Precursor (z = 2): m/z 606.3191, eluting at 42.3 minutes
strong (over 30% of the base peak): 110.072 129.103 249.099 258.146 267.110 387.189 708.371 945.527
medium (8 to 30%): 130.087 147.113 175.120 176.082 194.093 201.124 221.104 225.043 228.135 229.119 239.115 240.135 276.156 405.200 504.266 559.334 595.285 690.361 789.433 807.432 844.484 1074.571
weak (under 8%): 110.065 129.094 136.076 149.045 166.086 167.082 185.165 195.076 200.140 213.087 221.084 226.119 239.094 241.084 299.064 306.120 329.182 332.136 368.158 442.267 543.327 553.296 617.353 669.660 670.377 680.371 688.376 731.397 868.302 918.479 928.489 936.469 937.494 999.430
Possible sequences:
  HETLNIVEEK	0.99
Molecular formula: C52H86N14O19 | Mass error: +3.5 ppm | From protein: Band 4.1-like protein 2 (EPB41L2, O43491) | Position in protein: 684-693 | Taxon: Homo sapiens | Measured neutral mass: 1210.624 Da
Matched peaks:
y1 147.113
y2 276.156
y3 405.200
y4 504.266
y5 617.353
y6 731.397
y7 844.484
y8 945.527
y9 1074.571
b2 267.110
b3 368.158
b5 595.285
b6 708.371
b7 807.432
y1-H2O 129.103
y1-NH3 130.087
y2-H2O 258.146
y3-H2O 387.189
b2-H2O 249.099
b6-H2O 690.361
b7-H2O 789.433
b8-H2O 918.479
a2 239.115
a6 680.371
int(LN-CO) 200.140
int(VE-CO) 201.124
int(LN) 228.135
int(VE) 229.119
int(TLN) 329.182
int(TLNI) 442.267
Imm-H 110.072

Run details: Sample origin: Homo sapiens. Fragmented using HCD.